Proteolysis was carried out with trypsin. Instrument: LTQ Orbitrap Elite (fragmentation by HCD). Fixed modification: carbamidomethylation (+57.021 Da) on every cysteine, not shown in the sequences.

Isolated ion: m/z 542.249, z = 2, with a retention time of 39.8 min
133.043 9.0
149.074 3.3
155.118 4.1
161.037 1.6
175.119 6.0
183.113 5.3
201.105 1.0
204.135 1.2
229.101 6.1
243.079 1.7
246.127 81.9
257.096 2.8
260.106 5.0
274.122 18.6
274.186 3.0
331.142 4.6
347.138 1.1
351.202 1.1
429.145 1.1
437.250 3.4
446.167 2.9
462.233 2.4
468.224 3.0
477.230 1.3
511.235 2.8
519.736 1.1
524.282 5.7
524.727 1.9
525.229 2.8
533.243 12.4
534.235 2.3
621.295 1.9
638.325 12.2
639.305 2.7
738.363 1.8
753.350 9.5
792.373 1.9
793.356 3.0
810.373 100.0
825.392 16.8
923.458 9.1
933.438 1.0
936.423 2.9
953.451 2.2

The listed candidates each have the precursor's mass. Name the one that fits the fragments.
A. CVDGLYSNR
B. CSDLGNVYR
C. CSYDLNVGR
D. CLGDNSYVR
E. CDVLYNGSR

Option D: CLGDNSYVR.

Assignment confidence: 0.99
Ions assigned: y7 810.373, a2 246.127, b2 274.122, precursor-H2O 2+ 533.243, y5 638.325, y6 753.350, y8 923.458, a1 133.043, y1 175.119, y4 524.282, b3 331.142, y3 437.250, y2 274.186, b4 446.167, y8 2+ 462.233, y5-NH3 621.295